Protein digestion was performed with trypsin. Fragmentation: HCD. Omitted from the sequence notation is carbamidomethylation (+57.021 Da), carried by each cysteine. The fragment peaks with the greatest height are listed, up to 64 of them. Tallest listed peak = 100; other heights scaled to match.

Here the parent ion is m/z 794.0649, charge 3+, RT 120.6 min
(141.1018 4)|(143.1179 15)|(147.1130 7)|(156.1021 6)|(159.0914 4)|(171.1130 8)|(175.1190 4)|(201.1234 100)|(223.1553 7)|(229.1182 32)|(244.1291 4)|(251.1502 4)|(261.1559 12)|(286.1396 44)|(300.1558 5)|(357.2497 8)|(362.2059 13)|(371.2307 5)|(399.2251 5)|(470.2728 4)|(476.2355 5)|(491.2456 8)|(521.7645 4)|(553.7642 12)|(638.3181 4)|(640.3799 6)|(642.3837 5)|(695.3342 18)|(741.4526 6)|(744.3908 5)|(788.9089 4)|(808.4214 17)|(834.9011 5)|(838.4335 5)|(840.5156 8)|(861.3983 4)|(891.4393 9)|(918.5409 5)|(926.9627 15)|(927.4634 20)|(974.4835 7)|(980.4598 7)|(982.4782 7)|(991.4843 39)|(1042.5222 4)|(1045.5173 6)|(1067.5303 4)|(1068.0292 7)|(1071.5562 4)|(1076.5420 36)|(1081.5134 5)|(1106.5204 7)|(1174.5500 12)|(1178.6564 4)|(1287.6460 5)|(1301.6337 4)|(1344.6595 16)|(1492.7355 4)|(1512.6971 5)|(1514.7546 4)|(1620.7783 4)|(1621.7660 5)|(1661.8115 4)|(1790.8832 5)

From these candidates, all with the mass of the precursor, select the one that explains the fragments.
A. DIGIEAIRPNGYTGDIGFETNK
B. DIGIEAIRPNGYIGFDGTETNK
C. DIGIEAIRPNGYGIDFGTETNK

Selected: A, DIGIEAIRPNGYTGDIGFETNK. For the b and y ions, the match counts are 18 for A, 14 for B and 14 for C.

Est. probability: 99%
Peak assignments: y1 (147.11), y2 (261.16), y3 (362.21), y4 (491.25), y5 (638.32), y6 (695.33), y7 (808.42), y9 (980.46), y10 (1081.51), y14 (1512.70), y15++ (834.90), y16++ (891.44), y17++ (926.96), y18++ (991.48), y20++ (1076.54), b2 (229.12), b3 (286.14), b4 (399.23), y2-NH3 (244.13), y18-H2O++ (982.48), y20-H2O++ (1067.53), y20-NH3++ (1068.03), a2 (201.12), a4 (371.23), int IG-CO (143.12), int IG (171.11), int GIE (300.16), int EAIR (470.27), y17++ isotope (927.46)